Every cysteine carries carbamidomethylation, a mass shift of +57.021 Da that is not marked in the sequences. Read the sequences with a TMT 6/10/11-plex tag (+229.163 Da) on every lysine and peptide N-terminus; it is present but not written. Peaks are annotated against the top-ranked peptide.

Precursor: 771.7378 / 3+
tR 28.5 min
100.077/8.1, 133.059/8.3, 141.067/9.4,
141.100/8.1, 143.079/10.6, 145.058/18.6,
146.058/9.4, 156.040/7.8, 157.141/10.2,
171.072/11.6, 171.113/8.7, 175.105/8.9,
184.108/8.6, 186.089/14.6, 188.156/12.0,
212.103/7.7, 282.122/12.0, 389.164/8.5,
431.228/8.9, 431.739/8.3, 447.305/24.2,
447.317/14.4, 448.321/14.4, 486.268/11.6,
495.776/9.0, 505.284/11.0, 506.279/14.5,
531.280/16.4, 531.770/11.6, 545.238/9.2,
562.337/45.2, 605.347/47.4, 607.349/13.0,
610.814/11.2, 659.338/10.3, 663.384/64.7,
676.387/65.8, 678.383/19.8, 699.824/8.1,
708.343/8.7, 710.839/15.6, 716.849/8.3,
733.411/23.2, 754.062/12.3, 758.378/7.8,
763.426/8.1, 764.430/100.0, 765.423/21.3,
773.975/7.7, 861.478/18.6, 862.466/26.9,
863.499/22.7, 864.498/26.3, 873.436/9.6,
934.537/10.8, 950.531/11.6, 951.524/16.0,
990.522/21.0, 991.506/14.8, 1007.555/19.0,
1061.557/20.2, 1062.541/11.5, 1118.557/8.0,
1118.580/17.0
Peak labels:
mz,ion
447.317,y(2) +AK
562.337,y(3) +D
663.384,y(4) +T
764.430,y(5) +T
863.499,y(6) +V
950.531,y(7) +S
1007.555,y(8) +G
506.279,b(2) +M[Dioxidation]L
605.347,b(3) +V
676.387,b(4) +A
733.411,b(5) +G
861.478,b(6) +Q
990.522,b(7) +E
1061.557,b(8) +A
1118.580,b(9) +G
495.776,y(8)-NH3 2+
171.113,int(VA)
389.164,int(TTDA)
Peptide call: M[Dioxidation]LVAGQEAGTSGSVTTDAK (good)
Molecular formula: C90[13C]8H167N23[15N]2O36S | Theoretical neutral mass: 2312.1935 Da | Matched intensity: 49%

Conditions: Conditions of this sample: organism: Haematococcus pluvialis; material: extracellular vesicles from culture medium; treatment: high light (350 µmol/m2/s) and sodium acetate (45 mM) stress; extract: exosome protein extraction kit, tryptic peptides; method: TMT labelling, HPLC fractionation, LC-MS/MS. The proteins had been digested by trypsin.